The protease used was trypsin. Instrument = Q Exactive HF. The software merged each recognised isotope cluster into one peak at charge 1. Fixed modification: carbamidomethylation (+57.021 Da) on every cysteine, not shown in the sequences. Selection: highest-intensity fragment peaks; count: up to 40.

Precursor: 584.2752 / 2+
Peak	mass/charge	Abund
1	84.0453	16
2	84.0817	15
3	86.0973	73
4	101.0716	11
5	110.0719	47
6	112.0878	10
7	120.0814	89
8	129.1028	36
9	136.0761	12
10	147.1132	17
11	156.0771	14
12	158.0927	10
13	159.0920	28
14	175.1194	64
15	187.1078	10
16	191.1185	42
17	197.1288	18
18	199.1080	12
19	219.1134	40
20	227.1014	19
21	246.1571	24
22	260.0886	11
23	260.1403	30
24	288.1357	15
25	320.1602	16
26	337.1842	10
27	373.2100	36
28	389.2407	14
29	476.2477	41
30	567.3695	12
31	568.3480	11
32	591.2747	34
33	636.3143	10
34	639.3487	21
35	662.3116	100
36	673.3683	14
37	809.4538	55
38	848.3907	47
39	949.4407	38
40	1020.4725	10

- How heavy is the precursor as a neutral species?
  It is 1166.536 Da, since (m/z − 1.00728) × 2 gives that value.

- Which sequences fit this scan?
  FATWADTEAR
How sure: 0.99
Also possible: none in contention

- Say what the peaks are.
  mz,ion
84.0453,immonium E-H2O
112.0878,immonium R-NH3
120.0814,immonium F
158.0927,y_1-NH3
159.0920,immonium W
175.1194,y_1
191.1185,a_2
219.1134,b_2
246.1571,y_2
260.1403,int. TW-CO
288.1357,int. TW
320.1602,b_3
476.2477,y_4
591.2747,y_5
662.3116,y_6
848.3907,y_7
949.4407,y_8
1020.4725,y_9

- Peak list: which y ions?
  y1, y2, y4, y5, y6, y7, y8 and y9.